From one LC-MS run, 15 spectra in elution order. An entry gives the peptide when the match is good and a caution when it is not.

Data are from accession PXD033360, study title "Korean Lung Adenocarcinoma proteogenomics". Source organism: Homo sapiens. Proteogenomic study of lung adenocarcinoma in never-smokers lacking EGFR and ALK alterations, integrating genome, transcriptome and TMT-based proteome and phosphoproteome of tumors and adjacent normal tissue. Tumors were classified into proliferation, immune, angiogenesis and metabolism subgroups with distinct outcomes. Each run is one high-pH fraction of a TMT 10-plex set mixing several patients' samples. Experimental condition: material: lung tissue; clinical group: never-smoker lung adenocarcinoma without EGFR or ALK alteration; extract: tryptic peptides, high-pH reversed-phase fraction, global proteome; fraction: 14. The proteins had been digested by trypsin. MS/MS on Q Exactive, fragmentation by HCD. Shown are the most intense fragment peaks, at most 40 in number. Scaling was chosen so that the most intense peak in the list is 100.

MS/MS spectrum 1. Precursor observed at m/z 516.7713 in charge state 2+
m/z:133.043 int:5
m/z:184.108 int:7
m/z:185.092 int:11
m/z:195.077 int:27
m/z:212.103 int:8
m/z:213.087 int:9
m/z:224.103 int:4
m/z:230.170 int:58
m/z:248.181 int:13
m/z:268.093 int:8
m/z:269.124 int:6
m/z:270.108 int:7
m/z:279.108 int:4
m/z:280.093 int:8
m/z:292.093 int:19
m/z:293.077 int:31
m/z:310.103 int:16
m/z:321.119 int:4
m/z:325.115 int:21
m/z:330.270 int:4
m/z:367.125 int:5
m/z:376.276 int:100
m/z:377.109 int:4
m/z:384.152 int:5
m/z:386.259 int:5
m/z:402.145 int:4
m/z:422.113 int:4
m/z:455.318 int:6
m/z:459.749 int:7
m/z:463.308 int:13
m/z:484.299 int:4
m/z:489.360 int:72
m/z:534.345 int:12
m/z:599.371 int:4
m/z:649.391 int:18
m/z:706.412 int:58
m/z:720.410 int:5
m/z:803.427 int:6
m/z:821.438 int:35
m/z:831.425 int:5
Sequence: NPDGC[+57.0215]LK[+229.1629], 0.99
Chemical formula: C40[13C]4H74N11[15N]O14S
Fragment annotation: C(cam) immonium (133.043), a2 (184.108), internal PD-CO (185.092), b2-NH3 (195.077), b2 (212.103), internal PD (213.087), intact tag (230.170), internal PDG (270.108), b3-NH3 (310.103), b4-NH3 (367.125), y1 (376.276), b4 (384.152), y6(2+) (459.749), y2 (489.360), y3 (649.391), y4 (706.412), y5-H2O (803.427), y5 (821.438)

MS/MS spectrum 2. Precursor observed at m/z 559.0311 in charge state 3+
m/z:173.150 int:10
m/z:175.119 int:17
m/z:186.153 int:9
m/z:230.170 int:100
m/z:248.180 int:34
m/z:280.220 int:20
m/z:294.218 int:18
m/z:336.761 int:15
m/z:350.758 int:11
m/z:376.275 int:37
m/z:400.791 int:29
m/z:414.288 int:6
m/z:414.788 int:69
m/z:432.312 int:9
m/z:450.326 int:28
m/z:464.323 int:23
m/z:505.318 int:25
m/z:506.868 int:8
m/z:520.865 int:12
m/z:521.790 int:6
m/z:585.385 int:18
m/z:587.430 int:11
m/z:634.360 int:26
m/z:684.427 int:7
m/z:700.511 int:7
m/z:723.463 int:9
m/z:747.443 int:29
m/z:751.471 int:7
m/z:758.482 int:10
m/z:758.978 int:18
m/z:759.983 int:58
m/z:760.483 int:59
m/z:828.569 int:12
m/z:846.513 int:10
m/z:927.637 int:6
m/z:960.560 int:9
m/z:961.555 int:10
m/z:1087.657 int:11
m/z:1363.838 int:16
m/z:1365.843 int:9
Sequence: [+229.1629]-K[+229.1629]IQVLEEK[+229.1629] via the M+1 peak, 0.99
Chemical formula: C68[13C]12H139N14[15N]3O20
Fragment annotation: intact tag (230.170), b1(2+) (294.218), b2(2+) (350.758), y1 (376.275), b3(2+) (414.788), b4(2+) (464.323), y2 (505.318), b5(2+) (520.865), b6(2+) (585.385), b1 (587.430), y3 (634.360), b2 (700.511), y4 (747.443), b3 (828.569), y5 (846.513), b4 (927.637), y7 (1087.657)

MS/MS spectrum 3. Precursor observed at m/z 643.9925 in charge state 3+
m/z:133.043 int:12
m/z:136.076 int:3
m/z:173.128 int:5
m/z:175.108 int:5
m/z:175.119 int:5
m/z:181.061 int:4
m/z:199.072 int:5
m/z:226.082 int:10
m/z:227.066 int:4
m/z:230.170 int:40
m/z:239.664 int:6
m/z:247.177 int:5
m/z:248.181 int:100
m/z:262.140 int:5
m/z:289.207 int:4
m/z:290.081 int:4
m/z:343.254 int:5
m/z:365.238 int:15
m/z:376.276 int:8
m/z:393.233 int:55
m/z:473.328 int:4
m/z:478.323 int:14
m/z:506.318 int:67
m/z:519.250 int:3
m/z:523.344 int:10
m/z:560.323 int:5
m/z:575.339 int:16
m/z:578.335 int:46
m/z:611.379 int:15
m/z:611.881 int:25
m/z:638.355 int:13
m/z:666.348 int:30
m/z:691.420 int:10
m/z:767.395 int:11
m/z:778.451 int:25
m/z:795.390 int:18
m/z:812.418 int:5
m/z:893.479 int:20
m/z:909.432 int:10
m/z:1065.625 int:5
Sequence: [+229.1629]-YIC[+57.0215]ENQDSIS[+27.9949]SK[+229.1629], 0.50; [+229.1629]-YIC[+57.0215]ENQDSISS[+27.9949]K[+229.1629], 0.40
The fragments leave the site open.
Fragment annotation for the first candidate: C(cam) immonium (133.043), Y immonium (136.076), intact tag (230.170), internal C[+57.0215]E (290.081), a1 (365.238), y1 (376.276), b1 (393.233), a2 (478.323), b2 (506.318), y3-H2O (560.323), y3 (578.335), a3 (638.355), b3 (666.348), y4 (691.420), a4 (767.395), y5 (778.451), b4 (795.390), y6 (893.479), b5 (909.432)

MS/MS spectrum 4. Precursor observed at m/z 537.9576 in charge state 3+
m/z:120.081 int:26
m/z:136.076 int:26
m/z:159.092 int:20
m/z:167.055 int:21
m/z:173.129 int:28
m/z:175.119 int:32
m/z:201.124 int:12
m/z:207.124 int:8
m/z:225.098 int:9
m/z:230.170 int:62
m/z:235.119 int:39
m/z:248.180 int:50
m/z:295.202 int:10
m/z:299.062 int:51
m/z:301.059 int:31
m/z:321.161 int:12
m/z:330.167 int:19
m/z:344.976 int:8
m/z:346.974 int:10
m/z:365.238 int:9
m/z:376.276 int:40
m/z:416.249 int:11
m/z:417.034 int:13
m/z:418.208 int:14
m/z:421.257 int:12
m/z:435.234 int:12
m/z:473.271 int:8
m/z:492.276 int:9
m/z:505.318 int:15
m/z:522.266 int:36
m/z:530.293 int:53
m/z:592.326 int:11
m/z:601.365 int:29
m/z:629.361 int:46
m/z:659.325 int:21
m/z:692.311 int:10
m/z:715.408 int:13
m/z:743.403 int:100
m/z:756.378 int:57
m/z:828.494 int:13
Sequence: [+229.1629]-WGGVNIPHSPYR, 0.99
Chemical formula: C72[13C]4H111N20[15N]O18
Fragment annotation: Y immonium (136.076), W immonium (159.092), y1 (175.119), internal PH-CO (207.124), internal HS (225.098), intact tag (230.170), internal PH (235.119), y5(2+) (330.167), b1 (416.249), y3-NH3 (418.208), y3 (435.234), b2 (473.271), y4 (522.266), b3 (530.293), a4 (601.365), b4 (629.361), y5 (659.325), a5 (715.408), b5 (743.403), y6 (756.378)

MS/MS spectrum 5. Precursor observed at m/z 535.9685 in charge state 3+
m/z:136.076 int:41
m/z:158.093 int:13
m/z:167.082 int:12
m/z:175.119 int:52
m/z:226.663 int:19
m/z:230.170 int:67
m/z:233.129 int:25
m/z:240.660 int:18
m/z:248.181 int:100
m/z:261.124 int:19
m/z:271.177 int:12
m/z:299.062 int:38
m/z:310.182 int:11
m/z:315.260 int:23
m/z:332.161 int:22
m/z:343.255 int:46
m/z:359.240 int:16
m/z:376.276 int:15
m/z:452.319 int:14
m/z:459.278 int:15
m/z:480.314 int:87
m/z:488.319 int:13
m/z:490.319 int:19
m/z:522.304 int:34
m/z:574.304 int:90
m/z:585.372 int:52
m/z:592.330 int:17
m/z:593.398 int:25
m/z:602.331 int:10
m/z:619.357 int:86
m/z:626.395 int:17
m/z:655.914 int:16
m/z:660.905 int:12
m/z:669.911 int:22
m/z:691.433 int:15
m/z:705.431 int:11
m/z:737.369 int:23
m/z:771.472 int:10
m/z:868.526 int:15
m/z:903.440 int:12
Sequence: [+229.1629]-TQDYPSVPTLVR via the M+1 peak, 0.99
Chemical formula: C69[13C]4H118N17[15N]O22
Fragment annotation: Y immonium (136.076), y1-NH3 (158.093), y1 (175.119), intact tag (230.170), b2 (459.278), y4 (488.319), b3 (574.304), y5 (585.372), b4 (737.369), y7 (771.472), y8 (868.526), b6-H2O (903.440)

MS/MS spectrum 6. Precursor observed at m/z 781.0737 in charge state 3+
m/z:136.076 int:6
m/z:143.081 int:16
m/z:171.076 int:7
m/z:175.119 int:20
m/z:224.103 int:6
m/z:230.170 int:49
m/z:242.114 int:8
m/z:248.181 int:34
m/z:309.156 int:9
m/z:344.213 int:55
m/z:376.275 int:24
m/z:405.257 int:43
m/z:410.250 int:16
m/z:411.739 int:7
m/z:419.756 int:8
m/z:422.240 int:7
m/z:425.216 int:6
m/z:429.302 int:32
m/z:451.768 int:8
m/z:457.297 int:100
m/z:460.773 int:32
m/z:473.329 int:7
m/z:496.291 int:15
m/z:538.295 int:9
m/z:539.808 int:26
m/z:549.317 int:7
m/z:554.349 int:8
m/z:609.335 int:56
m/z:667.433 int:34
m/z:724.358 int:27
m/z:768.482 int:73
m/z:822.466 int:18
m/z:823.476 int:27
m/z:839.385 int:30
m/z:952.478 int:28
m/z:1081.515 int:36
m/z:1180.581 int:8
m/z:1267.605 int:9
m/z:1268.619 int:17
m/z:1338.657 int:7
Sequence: [+229.1629]-NLPIM[+15.9949]STASVEIDDALYSR via the M+1 peak, 0.99
Chemical formula: C98[13C]4H167N24[15N]O35S
Fragment annotation: Y immonium (136.076), y1 (175.119), intact tag (230.170), b1 (344.213), y3 (425.216), a2 (429.302), b2 (457.297), y4 (538.295), b3 (554.349), y5 (609.335), b4 (667.433), y6 (724.358), y7 (839.385), y8 (952.478), y9 (1081.515), y10 (1180.581), y11 (1267.605), y11+i (1268.619), y12 (1338.657)

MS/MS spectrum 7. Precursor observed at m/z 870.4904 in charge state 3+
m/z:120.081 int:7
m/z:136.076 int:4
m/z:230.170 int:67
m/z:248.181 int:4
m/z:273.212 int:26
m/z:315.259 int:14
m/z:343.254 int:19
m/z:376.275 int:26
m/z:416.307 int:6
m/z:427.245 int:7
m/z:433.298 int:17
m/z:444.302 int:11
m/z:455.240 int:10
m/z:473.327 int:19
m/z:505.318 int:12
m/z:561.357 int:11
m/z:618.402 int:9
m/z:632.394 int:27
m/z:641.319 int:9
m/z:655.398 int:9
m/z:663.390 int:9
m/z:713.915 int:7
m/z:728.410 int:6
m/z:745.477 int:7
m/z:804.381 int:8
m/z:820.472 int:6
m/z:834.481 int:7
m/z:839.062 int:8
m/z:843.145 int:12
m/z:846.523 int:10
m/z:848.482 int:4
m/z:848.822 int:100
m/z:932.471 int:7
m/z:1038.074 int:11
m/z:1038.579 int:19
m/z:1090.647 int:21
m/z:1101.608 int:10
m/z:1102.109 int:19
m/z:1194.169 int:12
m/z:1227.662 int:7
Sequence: [+229.1629]-LTM[+15.9949]QVSSLQREPFTIAQGK[+229.1629] via the M+1 peak, 0.98
Chemical formula: C109[13C]8H196N28[15N]2O34S
Fragment annotation: F immonium (120.081), intact tag (230.170), a1 (315.259), b1 (343.254), y1 (376.275), a2 (416.307), y2 (433.298), b2 (444.302), y3 (561.357), y4 (632.394), b4-CH4SO (655.398), y5 (745.477), y6 (846.523), precursor-CH4SO(3+) (848.822), y8 (1090.647)

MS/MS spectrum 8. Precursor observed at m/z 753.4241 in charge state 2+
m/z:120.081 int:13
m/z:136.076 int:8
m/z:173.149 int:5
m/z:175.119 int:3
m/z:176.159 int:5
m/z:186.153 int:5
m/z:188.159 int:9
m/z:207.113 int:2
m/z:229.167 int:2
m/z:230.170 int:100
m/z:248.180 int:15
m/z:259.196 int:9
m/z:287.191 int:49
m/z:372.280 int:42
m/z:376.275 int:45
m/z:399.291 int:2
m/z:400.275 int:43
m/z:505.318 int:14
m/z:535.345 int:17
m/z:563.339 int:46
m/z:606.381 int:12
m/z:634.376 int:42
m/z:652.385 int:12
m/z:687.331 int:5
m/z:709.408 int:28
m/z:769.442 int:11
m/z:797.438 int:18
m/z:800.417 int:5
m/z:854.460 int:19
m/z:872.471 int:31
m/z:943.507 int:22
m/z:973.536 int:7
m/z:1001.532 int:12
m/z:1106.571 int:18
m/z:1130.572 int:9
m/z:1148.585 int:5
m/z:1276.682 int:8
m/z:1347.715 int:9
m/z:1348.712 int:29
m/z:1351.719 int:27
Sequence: [+229.1629]-GIYAYGFEK[+229.1629], 0.99
Chemical formula: C67[13C]8H110N12[15N]2O18
Fragment annotation: F immonium (120.081), Y immonium (136.076), intact tag (230.170), a1 (259.196), b1 (287.191), a2 (372.280), y1 (376.275), b2 (400.275), y2 (505.318), a3 (535.345), b3 (563.339), a4 (606.381), b4 (634.376), y3 (652.385), y4 (709.408), a5 (769.442), b5 (797.438), b6 (854.460), y5 (872.471), y6 (943.507), a7 (973.536), b7 (1001.532), y7 (1106.571), b8 (1130.572)

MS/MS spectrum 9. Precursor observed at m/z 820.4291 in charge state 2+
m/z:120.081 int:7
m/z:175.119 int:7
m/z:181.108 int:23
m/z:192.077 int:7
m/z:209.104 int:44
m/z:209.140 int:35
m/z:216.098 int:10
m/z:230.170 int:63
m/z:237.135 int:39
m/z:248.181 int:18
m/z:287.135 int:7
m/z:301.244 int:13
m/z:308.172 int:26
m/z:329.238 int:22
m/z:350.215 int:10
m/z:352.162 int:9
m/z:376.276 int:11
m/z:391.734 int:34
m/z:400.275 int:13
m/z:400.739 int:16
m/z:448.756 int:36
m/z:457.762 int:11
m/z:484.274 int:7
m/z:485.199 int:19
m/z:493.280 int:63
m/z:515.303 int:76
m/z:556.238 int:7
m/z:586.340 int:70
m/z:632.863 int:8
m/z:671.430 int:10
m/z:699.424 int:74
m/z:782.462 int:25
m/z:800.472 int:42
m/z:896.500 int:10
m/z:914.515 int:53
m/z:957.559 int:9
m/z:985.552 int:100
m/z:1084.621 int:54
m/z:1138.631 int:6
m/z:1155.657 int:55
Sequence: [+229.1629]-VADALTNAVAHVDD, 0.99
Chemical formula: C67[13C]4H115N18[15N]O25
Fragment annotation: internal AH-CO (181.108), internal AH (209.104), internal HV-CO (209.140), internal TN (216.098), intact tag (230.170), internal HV (237.135), internal TNA (287.135), a1 (301.244), internal VAH (308.172), b1 (329.238), internal HVD (352.162), b2 (400.275), y4 (485.199), b3 (515.303), y5 (556.238), b4 (586.340), a5 (671.430), b5 (699.424), b6-H2O (782.462), b6 (800.472), b7-H2O (896.500), b7 (914.515), a8 (957.559), b8 (985.552), b9 (1084.621), b10-NH3 (1138.631), b10 (1155.657)

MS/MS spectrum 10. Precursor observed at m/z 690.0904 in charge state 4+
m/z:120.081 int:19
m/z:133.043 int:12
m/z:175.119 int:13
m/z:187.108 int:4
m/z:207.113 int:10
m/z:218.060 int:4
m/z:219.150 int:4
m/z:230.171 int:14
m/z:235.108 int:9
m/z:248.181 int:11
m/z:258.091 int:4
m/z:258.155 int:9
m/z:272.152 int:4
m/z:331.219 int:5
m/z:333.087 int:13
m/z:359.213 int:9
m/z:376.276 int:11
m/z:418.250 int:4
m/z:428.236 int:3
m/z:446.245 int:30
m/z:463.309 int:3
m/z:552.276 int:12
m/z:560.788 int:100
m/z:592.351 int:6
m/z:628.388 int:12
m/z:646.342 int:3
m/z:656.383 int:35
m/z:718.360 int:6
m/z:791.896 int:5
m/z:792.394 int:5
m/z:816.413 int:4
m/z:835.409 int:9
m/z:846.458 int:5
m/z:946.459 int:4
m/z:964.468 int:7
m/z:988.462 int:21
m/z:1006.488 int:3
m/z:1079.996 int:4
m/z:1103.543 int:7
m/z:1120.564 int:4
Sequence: [+229.1629]-ESPLC[+57.0215]GDVSFVTDPC[+57.0215]SLNAFRR via the M+1 peak, 0.99
Chemical formula: C115[13C]4H187N32[15N]O38S2
Fragment annotation: F immonium (120.081), C(cam) immonium (133.043), y1 (175.119), internal VS (187.108), internal SF-CO (207.113), internal C[+57.0215]G (218.060), intact tag (230.171), internal SF (235.108), internal PC[+57.0215] (258.091), y2 (331.219), internal C[+57.0215]GD (333.087), b1 (359.213), a2 (418.250), b2-H2O (428.236), b2 (446.245), y9-NH3(2+) (552.276), y9(2+) (560.788), a4 (628.388), y5-NH3 (646.342), b4 (656.383), y12(2+) (718.360), y13(2+) (791.896), y13(2+)+i (792.394), b5 (816.413), y14(2+) (835.409), y7-NH3 (846.458), b7 (988.462), y8-NH3 (1006.488), y9-NH3 (1103.543), y9 (1120.564)

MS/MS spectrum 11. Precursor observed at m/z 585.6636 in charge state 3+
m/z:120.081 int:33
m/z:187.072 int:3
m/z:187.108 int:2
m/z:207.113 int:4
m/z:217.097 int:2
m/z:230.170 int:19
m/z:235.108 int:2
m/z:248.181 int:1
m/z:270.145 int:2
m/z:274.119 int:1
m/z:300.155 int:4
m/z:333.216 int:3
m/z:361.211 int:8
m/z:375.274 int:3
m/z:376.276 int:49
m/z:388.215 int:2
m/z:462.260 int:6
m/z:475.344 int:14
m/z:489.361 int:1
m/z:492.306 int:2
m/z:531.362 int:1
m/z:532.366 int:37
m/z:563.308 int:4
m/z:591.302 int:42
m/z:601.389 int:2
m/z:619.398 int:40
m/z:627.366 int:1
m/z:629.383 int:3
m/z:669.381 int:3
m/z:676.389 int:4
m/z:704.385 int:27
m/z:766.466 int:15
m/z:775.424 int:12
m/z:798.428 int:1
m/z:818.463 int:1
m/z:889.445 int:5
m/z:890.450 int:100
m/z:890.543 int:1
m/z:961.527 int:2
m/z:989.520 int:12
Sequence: [+229.1629]-MTELADVFSGVK[+229.1629], 0.99
Chemical formula: C73[13C]8H133N15[15N]2O23S
Fragment annotation: F immonium (120.081), internal AD (187.072), internal FS-CO (207.113), internal FS-H2O (217.097), intact tag (230.170), internal FS (235.108), internal LAD (300.155), a1 (333.216), b1 (361.211), y1 (376.276), b2 (462.260), y2 (475.344), y3 (532.366), a3 (563.308), b3 (591.302), y4-H2O (601.389), y4 (619.398), a4 (676.389), b4 (704.385), y5 (766.466), b5 (775.424), b6 (890.450), a7 (961.527), b7 (989.520)

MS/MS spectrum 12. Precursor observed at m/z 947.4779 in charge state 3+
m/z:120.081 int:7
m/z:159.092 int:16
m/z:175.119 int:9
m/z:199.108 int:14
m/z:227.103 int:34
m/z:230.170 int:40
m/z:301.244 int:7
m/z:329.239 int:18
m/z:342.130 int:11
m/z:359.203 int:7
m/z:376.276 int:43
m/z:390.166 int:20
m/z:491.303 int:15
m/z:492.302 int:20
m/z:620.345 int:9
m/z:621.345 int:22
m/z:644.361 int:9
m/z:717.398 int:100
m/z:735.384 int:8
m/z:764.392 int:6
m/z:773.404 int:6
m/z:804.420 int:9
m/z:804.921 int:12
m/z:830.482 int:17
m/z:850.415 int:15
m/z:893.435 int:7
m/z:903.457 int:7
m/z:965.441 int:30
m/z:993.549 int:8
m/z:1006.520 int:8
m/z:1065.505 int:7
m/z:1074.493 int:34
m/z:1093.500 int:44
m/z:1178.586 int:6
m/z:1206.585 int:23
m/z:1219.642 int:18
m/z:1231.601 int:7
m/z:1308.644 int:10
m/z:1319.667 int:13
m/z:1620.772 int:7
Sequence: [+229.1629]-VYENDDQLLWDPEYLPEDK[+229.1629] via the M+1 peak, 0.90
Chemical formula: C124[13C]8H193N25[15N]2O42
Fragment annotation: W immonium (159.092), internal PE-CO (199.108), internal PE (227.103), intact tag (230.170), a1 (301.244), b1 (329.239), internal DPE (342.130), y4(2+) (359.203), y1 (376.276), internal PEY (390.166), y2 (491.303), b2 (492.302), y3 (620.345), b3 (621.345), y4 (717.398), b4 (735.384), y5 (830.482), b5 (850.415), b6 (965.441), y6 (993.549), a7 (1065.505), b7 (1093.500), a8 (1178.586), b8 (1206.585), y8 (1219.642), b9 (1319.667), b11 (1620.772)

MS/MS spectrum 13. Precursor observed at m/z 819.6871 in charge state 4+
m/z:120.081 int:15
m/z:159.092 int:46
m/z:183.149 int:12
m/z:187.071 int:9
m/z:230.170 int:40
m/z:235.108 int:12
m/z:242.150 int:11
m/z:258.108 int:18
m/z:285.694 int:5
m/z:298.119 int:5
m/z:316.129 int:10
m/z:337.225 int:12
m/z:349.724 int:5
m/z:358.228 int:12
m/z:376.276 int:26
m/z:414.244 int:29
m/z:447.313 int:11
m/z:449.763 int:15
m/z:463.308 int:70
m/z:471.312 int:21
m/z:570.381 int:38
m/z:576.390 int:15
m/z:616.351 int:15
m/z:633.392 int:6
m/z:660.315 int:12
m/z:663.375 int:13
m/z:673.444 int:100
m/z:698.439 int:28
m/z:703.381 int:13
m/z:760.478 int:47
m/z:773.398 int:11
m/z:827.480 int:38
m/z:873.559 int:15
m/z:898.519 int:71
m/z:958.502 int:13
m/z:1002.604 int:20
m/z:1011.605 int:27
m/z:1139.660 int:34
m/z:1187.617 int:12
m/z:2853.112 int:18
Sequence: [+229.1629]-QLVQEALQWEAGEASSDSIELSPISK[+229.1629] via the M+2 peak, 0.99
Chemical formula: C138[13C]8H235N33[15N]2O49
Fragment annotation: W immonium (159.092), internal GE (187.071), intact tag (230.170), internal LQ (242.150), internal QE (258.108), internal WE-H2O (298.119), internal WE (316.129), y4(2+) (337.225), b1 (358.228), y1 (376.276), y2 (463.308), b2 (471.312), b3 (570.381), y3 (576.390), y4 (673.444), b4 (698.439), y5 (760.478), b5 (827.480), y6 (873.559), b6 (898.519), y7 (1002.604), b7 (1011.605), b8 (1139.660)

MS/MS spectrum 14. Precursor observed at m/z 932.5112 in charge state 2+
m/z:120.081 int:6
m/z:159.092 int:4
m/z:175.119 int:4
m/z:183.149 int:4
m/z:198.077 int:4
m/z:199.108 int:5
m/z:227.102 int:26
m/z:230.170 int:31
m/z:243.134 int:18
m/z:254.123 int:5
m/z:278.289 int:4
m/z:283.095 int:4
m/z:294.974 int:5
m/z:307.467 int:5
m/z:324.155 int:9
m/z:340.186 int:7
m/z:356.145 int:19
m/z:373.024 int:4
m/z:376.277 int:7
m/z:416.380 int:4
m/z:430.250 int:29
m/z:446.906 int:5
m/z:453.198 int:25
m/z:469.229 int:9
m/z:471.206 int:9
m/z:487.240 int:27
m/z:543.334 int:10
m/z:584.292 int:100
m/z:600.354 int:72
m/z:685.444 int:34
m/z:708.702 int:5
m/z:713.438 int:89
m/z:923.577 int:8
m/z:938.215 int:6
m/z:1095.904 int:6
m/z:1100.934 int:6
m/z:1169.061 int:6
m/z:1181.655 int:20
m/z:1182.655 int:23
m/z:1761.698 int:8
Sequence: [+229.1629]-AELGIPLEEVPPEEI, 0.99
Chemical formula: C82[13C]4H139N16[15N]O28
Fragment annotation: internal PE-CO (199.108), internal PE (227.102), intact tag (230.170), y2-H2O (243.134), internal PPE (324.155), internal PLE (340.186), internal PEE (356.145), b2 (430.250), internal PPEE (453.198), y4-H2O (469.229), y4 (487.240), b3 (543.334), y5 (584.292), b4 (600.354), a5 (685.444), b5 (713.438), b7 (923.577), b9 (1181.655), b9+i (1182.655)

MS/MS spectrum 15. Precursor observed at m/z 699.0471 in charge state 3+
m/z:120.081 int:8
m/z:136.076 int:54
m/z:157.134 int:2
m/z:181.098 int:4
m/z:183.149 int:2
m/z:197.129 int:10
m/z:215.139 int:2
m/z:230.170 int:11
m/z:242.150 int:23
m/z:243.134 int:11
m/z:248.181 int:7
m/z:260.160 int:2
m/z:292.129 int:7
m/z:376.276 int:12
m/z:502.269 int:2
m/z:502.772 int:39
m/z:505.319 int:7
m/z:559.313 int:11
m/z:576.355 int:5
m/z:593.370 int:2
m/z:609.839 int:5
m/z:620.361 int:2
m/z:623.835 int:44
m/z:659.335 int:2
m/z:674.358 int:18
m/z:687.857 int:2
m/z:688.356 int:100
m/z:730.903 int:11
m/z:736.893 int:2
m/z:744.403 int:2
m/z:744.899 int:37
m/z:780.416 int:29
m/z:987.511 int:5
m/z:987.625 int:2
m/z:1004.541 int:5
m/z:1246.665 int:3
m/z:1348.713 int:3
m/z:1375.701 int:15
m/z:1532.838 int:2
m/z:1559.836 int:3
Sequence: [+229.1629]-FRLENDLEELALYQI, 0.99
Chemical formula: C93[13C]4H152N21[15N]O29
Fragment annotation: F immonium (120.081), Y immonium (136.076), intact tag (230.170), y2-H2O (242.150), y2-NH3 (243.134), y2 (260.160), internal YQ (292.129), b6(2+) (502.772), b7(2+) (559.313), b8(2+) (623.835), b9(2+) (688.356), b10(2+) (744.899), b11(2+) (780.416), b6-NH3 (987.511), b6 (1004.541), b8 (1246.665), b9 (1375.701), b11 (1559.836)